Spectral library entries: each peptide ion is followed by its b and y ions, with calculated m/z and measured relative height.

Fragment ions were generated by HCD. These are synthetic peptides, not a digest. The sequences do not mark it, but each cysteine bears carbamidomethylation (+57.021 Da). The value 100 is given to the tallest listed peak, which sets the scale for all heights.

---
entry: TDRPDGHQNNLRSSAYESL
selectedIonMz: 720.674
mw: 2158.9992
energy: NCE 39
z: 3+
data:
- {peak_mz: 585.263, intensity: 100, ann: "b5"}
- {peak_mz: 132.102, intensity: 89, ann: "y1"}
- {peak_mz: 219.134, intensity: 72, ann: "y2"}
- {peak_mz: 373.183, intensity: 49, ann: "b3"}
- {peak_mz: 110.071, intensity: 42, ann: "imm(H)"}
- {peak_mz: 568.247, intensity: 34, ann: "b10²⁺"}
- {peak_mz: 779.343, intensity: 30, ann: "b7"}
- {peak_mz: 825.391, intensity: 30, ann: "b15²⁺"}
- {peak_mz: 789.872, intensity: 29, ann: "b14²⁺"}
- {peak_mz: 642.284, intensity: 23, ann: "b6"}
- {peak_mz: 217.082, intensity: 23, ann: "b2"}
- {peak_mz: 907.402, intensity: 22, ann: "b8"}
- {peak_mz: 906.922, intensity: 15, ann: "b16²⁺"}
- {peak_mz: 454.204, intensity: 12, ann: "b8²⁺"}
- {peak_mz: 513.267, intensity: 10, ann: "y9²⁺"}

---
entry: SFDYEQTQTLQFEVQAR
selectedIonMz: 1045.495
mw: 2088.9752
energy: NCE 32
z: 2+
data:
- {peak_mz: 350.135, intensity: 100, ann: "b3"}
- {peak_mz: 1091.584, intensity: 96, ann: "y9"}
- {peak_mz: 1320.691, intensity: 93, ann: "y11"}
- {peak_mz: 877.453, intensity: 78, ann: "y7"}
- {peak_mz: 1219.643, intensity: 76, ann: "y10"}
- {peak_mz: 749.394, intensity: 76, ann: "y6"}
- {peak_mz: 990.537, intensity: 58, ann: "y8"}
- {peak_mz: 473.283, intensity: 47, ann: "y4"}
- {peak_mz: 1448.749, intensity: 45, ann: "y12"}
- {peak_mz: 374.215, intensity: 37, ann: "y3"}
- {peak_mz: 602.326, intensity: 35, ann: "y5"}
- {peak_mz: 1577.792, intensity: 28, ann: "y13"}
- {peak_mz: 246.156, intensity: 26, ann: "y2"}
- {peak_mz: 235.108, intensity: 24, ann: "b2"}
- {peak_mz: 175.119, intensity: 19, ann: "y1"}
- {peak_mz: 642.241, intensity: 17, ann: "b5"}
- {peak_mz: 770.299, intensity: 8, ann: "b6"}
- {peak_mz: 513.198, intensity: 7, ann: "b4"}

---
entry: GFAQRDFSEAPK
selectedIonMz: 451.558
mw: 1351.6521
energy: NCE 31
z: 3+
data:
- {peak_mz: 574.788, intensity: 100, ann: "y10²⁺"}
- {peak_mz: 244.166, intensity: 47, ann: "y2"}
- {peak_mz: 539.270, intensity: 19, ann: "y9²⁺"}
- {peak_mz: 205.097, intensity: 15, ann: "b2"}
- {peak_mz: 315.203, intensity: 11, ann: "y3"}
- {peak_mz: 147.113, intensity: 7, ann: "y1"}
- {peak_mz: 531.277, intensity: 7, ann: "y5"}
- {peak_mz: 475.241, intensity: 4, ann: "y8²⁺"}
- {peak_mz: 678.346, intensity: 3, ann: "y6"}
- {peak_mz: 675.321, intensity: 2, ann: "b6"}
- {peak_mz: 444.245, intensity: 2, ann: "y4"}
- {peak_mz: 793.373, intensity: 2, ann: "y7"}
- {peak_mz: 276.134, intensity: 1, ann: "b3"}
- {peak_mz: 648.323, intensity: 1, ann: "y11²⁺"}
- {peak_mz: 822.389, intensity: 1, ann: "b7"}
- {peak_mz: 404.193, intensity: 1, ann: "b4"}
- {peak_mz: 1038.464, intensity: 1, ann: "b9"}
- {peak_mz: 339.676, intensity: 1, ann: "y6²⁺"}

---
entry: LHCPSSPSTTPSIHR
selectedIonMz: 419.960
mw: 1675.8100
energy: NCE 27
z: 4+
data:
- {peak_mz: 609.347, intensity: 100, ann: "y5"}
- {peak_mz: 332.514, intensity: 91, ann: "y9³⁺"}
- {peak_mz: 411.181, intensity: 64, ann: "b3"}
- {peak_mz: 305.177, intensity: 54, ann: "y5²⁺"}
- {peak_mz: 498.267, intensity: 44, ann: "y9²⁺"}
- {peak_mz: 251.150, intensity: 35, ann: "b2"}
- {peak_mz: 898.474, intensity: 25, ann: "y8"}
- {peak_mz: 811.442, intensity: 25, ann: "y7"}
- {peak_mz: 512.294, intensity: 24, ann: "y4"}
- {peak_mz: 312.178, intensity: 23, ann: "y2"}
- {peak_mz: 710.394, intensity: 21, ann: "y6"}
- {peak_mz: 449.741, intensity: 20, ann: "y8²⁺"}
- {peak_mz: 682.298, intensity: 18, ann: "b6"}
- {peak_mz: 175.119, intensity: 17, ann: "y1"}
- {peak_mz: 425.262, intensity: 13, ann: "y3"}
- {peak_mz: 355.701, intensity: 10, ann: "y6²⁺"}
- {peak_mz: 595.266, intensity: 9, ann: "b5"}
- {peak_mz: 298.136, intensity: 9, ann: "b5²⁺"}
- {peak_mz: 156.593, intensity: 4, ann: "y2²⁺"}
- {peak_mz: 541.783, intensity: 3, ann: "y10²⁺"}
- {peak_mz: 406.225, intensity: 3, ann: "y7²⁺"}
- {peak_mz: 341.652, intensity: 2, ann: "b6²⁺"}

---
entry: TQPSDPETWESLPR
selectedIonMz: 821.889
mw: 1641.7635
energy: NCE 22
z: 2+
data:
- {peak_mz: 707.336, intensity: 100, ann: "y12²⁺"}
- {peak_mz: 1413.664, intensity: 34, ann: "y12"}
- {peak_mz: 230.114, intensity: 22, ann: "b2"}
- {peak_mz: 1114.553, intensity: 12, ann: "y9"}
- {peak_mz: 529.225, intensity: 4, ann: "b5"}
- {peak_mz: 272.172, intensity: 3, ann: "y2"}
- {peak_mz: 1229.580, intensity: 2, ann: "y10"}
- {peak_mz: 1316.612, intensity: 2, ann: "y11"}
- {peak_mz: 771.365, intensity: 2, ann: "y13²⁺"}
- {peak_mz: 787.410, intensity: 2, ann: "y6"}
- {peak_mz: 601.330, intensity: 1, ann: "y5"}
- {peak_mz: 472.288, intensity: 1, ann: "y4"}
- {peak_mz: 888.457, intensity: 1, ann: "y7"}
- {peak_mz: 1042.448, intensity: 1, ann: "b9"}
- {peak_mz: 557.780, intensity: 1, ann: "y9²⁺"}
- {peak_mz: 1371.606, intensity: 1, ann: "b12"}
- {peak_mz: 385.256, intensity: 1, ann: "y3"}
- {peak_mz: 414.198, intensity: 1, ann: "b4"}

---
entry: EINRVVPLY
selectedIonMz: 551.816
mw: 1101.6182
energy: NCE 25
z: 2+
data:
- {peak_mz: 711.415, intensity: 100, ann: "b6"}
- {peak_mz: 392.218, intensity: 67, ann: "y3"}
- {peak_mz: 404.737, intensity: 30, ann: "b7²⁺"}
- {peak_mz: 921.552, intensity: 29, ann: "b8"}
- {peak_mz: 182.081, intensity: 25, ann: "y1"}
- {peak_mz: 356.211, intensity: 8, ann: "b6²⁺"}
- {peak_mz: 612.346, intensity: 5, ann: "b5"}
- {peak_mz: 295.165, intensity: 4, ann: "y2"}
- {peak_mz: 860.499, intensity: 4, ann: "y7"}
- {peak_mz: 461.279, intensity: 3, ann: "b8²⁺"}
- {peak_mz: 491.286, intensity: 3, ann: "y4"}
- {peak_mz: 513.278, intensity: 1, ann: "b4"}
- {peak_mz: 306.677, intensity: 1, ann: "b5²⁺"}
- {peak_mz: 243.134, intensity: 1, ann: "b2"}
- {peak_mz: 808.468, intensity: 1, ann: "b7"}
- {peak_mz: 746.456, intensity: 1, ann: "y6"}

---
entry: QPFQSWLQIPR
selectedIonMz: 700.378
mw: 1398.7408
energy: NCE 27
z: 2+
data:
- {peak_mz: 272.172, intensity: 100, ann: "y2"}
- {peak_mz: 899.510, intensity: 61, ann: "y7"}
- {peak_mz: 626.398, intensity: 47, ann: "y5"}
- {peak_mz: 812.478, intensity: 41, ann: "y6"}
- {peak_mz: 513.314, intensity: 38, ann: "y4"}
- {peak_mz: 385.256, intensity: 33, ann: "y3"}
- {peak_mz: 373.187, intensity: 20, ann: "b3"}
- {peak_mz: 1174.637, intensity: 19, ann: "y9"}
- {peak_mz: 1027.568, intensity: 11, ann: "y8"}
- {peak_mz: 636.348, intensity: 6, ann: "y10²⁺"}
- {peak_mz: 175.119, intensity: 6, ann: "y1"}
- {peak_mz: 587.822, intensity: 5, ann: "y9²⁺"}
- {peak_mz: 501.246, intensity: 2, ann: "b4"}
- {peak_mz: 226.119, intensity: 2, ann: "b2"}
- {peak_mz: 887.441, intensity: 2, ann: "b7"}
- {peak_mz: 1015.500, intensity: 1, ann: "b8"}
- {peak_mz: 774.357, intensity: 1, ann: "b6"}
- {peak_mz: 1128.584, intensity: 1, ann: "b9"}